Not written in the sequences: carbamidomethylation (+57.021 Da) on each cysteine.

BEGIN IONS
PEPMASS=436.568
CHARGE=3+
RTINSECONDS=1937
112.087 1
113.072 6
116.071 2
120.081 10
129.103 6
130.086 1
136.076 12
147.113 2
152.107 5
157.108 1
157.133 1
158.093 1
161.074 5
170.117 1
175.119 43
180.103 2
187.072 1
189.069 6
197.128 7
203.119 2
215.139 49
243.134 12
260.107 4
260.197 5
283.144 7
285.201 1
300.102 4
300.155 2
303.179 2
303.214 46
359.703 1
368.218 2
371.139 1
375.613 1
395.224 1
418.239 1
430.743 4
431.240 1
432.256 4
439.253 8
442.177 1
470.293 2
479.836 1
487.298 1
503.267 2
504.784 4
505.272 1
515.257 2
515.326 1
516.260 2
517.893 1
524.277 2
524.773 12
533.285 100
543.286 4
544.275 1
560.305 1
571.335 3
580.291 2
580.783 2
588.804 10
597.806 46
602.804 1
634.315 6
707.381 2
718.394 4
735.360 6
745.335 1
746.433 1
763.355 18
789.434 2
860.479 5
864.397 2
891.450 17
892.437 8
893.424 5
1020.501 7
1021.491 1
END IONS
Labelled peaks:
- y1, 175.119
- y2, 303.214
- y3, 432.256
- y5^2, 368.218
- y7^2, 439.253
- y9^2, 533.285
- y10^2, 597.806
- b2, 243.134
- b3, 300.155
- y1-H2O, 157.108
- y1-NH3, 158.093
- y2-H2O, 285.201
- y4-NH3, 571.335
- y5-NH3, 718.394
- y5-NH3^2, 359.703
- y6-NH3, 789.434
- y6-NH3^2, 395.224
- y7-NH3, 860.479
- y7-NH3^2, 430.743
- y9-H2O^2, 524.277
- y9-NH3^2, 524.773
- y10-H2O^2, 588.804
- a2, 215.139
- GM-CO internal, 161.074
- EG internal, 187.072
- GM internal, 189.069
- GMA internal, 260.107
- Imm-R-NH3, 112.087
- Imm-F, 120.081
Suggested sequence: LEGMAAFREKR, probability 99%
Elemental formula: C56H94N18O16S
Calculated mass: 1306.6816 Da
Protein's organism: Homo sapiens
Measured neutral mass: 1306.682 Da
Residues the ladder does not order: F7-R8

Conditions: The sample is from Homo sapiens. Digestion of the proteins employed trypsin. For these spectra the fragmentation method was HCD.